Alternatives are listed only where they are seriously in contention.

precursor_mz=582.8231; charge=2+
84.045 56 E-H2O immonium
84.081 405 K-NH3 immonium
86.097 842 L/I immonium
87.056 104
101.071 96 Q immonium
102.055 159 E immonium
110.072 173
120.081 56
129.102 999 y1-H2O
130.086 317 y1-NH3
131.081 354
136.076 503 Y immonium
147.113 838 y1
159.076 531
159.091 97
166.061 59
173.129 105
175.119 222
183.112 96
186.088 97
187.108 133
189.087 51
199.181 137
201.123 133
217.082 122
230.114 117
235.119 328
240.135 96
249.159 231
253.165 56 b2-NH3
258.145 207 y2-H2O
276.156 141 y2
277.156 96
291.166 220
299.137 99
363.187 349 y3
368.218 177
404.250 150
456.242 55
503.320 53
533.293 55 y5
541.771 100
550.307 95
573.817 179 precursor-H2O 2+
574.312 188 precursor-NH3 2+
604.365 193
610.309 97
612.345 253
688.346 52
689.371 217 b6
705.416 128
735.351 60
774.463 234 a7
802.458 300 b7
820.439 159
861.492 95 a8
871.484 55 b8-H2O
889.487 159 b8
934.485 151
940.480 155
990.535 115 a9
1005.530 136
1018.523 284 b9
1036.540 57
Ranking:
- LRAQYGISEK | 0.99
Modifications: none | Bonds covered: 5 of 9 | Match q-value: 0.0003 | Order taken from the database: L1-Y5

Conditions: Proteins were cut into peptides with trypsin.